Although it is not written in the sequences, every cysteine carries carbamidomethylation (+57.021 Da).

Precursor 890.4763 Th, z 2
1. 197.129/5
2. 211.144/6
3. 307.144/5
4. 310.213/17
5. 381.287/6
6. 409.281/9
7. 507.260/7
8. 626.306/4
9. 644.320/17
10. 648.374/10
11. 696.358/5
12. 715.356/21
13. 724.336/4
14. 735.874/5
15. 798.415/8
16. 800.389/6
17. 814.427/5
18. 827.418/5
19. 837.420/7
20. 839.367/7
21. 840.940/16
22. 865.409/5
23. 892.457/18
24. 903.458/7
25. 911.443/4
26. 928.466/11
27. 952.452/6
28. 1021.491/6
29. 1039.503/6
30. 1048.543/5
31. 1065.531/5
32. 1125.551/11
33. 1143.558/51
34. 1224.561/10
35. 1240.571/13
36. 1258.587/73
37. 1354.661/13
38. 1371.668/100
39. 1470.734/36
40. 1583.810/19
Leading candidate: VPLVLDSQNVAHSICK
Match probability: 0.99
PTMs: only the fixed ones | Matched intensity: 78% | Species: Toxoplasma gondii | Precursor neutral mass: 1778.938 Da
Marked peaks: 307.144 is y2; 507.260 is y4; 644.320 is y5; 715.356 is y6; 814.427 is y7; 928.466 is y8; 1143.558 is y10; 1258.587 is y11; 1371.668 is y12; 1470.734 is y13; 735.874 is y13(2+); 1583.810 is y14; 840.940 is y15(2+); 197.129 is b2; 310.213 is b3; 409.281 is b4; 626.306 is y5-18; 911.443 is y8-17; 1039.503 is y9-17; 1125.551 is y10-18; 1240.571 is y11-18; 381.287 is a4; 211.144 is PL internal

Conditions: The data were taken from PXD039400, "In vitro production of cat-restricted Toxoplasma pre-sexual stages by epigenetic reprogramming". Organisms in this study: Homo sapiens and Toxoplasma gondii RH. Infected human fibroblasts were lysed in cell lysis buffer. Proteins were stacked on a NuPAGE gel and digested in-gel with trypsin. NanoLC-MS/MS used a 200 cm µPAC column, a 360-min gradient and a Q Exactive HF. Sample conditions: strain: RH AP2XII-1 mAID / AP2XI-2 mAID; material: infected human foreskin fibroblast cells; genotype: AP2XII-1 and AP2XI-2 conditional double knockdown (auxin-inducible degron); treatment: indole-3-acetic acid (AP2 depletion); time: 48 h; medium: DMEM with 10% fetal bovine serum. Protein digestion was performed with trypsin. Tandem mass spectra were obtained on Q Exactive HF.